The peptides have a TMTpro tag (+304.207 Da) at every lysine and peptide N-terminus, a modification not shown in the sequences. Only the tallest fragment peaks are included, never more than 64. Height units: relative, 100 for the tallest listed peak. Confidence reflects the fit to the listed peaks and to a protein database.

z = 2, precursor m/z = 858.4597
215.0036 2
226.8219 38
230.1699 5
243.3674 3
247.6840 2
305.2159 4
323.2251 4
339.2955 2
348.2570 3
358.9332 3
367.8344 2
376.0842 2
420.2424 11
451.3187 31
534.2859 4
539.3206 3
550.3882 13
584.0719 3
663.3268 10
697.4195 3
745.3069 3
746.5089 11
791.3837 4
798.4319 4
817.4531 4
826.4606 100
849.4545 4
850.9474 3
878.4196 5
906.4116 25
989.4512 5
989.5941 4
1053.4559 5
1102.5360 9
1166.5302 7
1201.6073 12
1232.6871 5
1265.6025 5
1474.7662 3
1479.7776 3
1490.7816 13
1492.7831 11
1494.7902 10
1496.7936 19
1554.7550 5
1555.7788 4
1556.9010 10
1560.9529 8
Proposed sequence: DNEQDM[Oxidation]IVK [almost certain]
Bond coverage: 8 of 8 | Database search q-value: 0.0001
Annotated peaks: whole tag 305.2159 | b1 420.2424 | y1 451.3187 | b2 534.2859 | y2 550.3882 | b3 663.3268 | y4-CH4SO 746.5089 | b4 791.3837 | precursor-CH4SO(2+) 826.4606 | precursor-H2O(2+) 849.4545 | a5 878.4196 | b5 906.4116 | b6-CH4SO 989.4512 | y6-CH4SO 989.5941 | b6 1053.4559 | b7-CH4SO 1102.5360 | b7 1166.5302 | b8-CH4SO 1201.6073 | y8-CH4SO 1232.6871 | b8 1265.6025

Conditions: Enzyme used for proteolysis: trypsin. The instrument used was Orbitrap Fusion Lumos.